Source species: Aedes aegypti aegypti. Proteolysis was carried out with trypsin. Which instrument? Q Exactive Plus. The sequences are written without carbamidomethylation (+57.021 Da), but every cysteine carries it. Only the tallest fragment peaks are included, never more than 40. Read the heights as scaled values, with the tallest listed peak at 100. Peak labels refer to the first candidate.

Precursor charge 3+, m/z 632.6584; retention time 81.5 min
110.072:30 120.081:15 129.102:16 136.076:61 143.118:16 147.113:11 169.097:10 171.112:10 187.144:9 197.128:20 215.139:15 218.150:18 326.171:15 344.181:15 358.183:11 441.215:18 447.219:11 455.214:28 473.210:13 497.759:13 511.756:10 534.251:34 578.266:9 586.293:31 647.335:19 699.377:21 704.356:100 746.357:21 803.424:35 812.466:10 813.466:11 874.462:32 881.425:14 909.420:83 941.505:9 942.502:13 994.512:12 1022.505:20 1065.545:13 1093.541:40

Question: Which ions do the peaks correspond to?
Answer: 147.113 = y1, 218.150 = y2, 447.219 = y4, 534.251 = y5, 647.335 = y6, 704.356 = y7, 803.424 = y8, 874.462 = y9, 578.266 = b5, 746.357 = b7, 909.420 = b8, 455.214 = b8 2+, 1022.505 = b9, 511.756 = b9 2+, 1093.541 = b10, 129.102 = y1-H2O, 881.425 = a8, 994.512 = a9, 1065.545 = a10, 143.118 = int AV-CO, 169.097 = int PA, 171.112 = int AV, 136.076 = imm. Y

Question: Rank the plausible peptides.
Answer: SGYNRPAYIAVGLSNDAK (confidence 0.99)

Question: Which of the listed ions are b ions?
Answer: b5, b7, b8, b9 and b10.

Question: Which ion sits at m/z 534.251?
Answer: Ion: y5. m/z: 534.251. Corresponds to the last 5 residues (SNDAK), charge 1+.

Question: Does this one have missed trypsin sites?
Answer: Zero missed sites.